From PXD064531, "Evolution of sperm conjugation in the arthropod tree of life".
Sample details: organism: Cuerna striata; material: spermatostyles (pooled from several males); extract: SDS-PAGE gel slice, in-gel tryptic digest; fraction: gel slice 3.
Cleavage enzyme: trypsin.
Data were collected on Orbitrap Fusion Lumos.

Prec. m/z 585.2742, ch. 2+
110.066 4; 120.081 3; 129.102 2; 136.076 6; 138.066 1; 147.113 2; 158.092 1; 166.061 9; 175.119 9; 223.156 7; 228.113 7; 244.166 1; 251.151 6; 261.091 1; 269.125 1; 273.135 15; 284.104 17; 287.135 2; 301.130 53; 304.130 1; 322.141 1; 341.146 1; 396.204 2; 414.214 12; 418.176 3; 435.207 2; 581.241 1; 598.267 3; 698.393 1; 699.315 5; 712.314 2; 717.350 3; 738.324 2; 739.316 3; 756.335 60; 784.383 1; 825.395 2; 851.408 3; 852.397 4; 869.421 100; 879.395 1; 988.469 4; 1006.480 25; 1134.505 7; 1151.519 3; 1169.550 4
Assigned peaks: 175.12 is y1 +R | 435.21 is y3 +ME | 598.27 is y4 +Y | 699.32 is y5 +T | 756.34 is y6 +G | 869.42 is y7 +L | 1006.48 is y8 +H | 301.13 is b2 +YH | 414.21 is b3 +L | 158.09 is y1-NH3 | 287.14 is y2-NH3 | 418.18 is y3-NH3 | 581.24 is y4-NH3 | 738.32 is y6-H2O | 739.32 is y6-NH3 | 851.41 is y7-H2O | 852.40 is y7-NH3 | 988.47 is y8-H2O | 396.20 is b3-H2O | 273.14 is a2 | 1169.55 is precursor | 223.16 is int(HL-CO) | 251.15 is int(HL) | 261.09 is int(ME) | 304.13 is int(GTY-H2O) | 322.14 is int(GTY) | 136.08 is Y immonium
Best candidate: YHLGTYMER (prob. 99%)
Formula: C52H76N14O15S
Monoisotopic mass: 1168.5335 Da
Cleavages seen: 7 of 8
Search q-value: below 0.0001
Observed mass: 1168.534 Da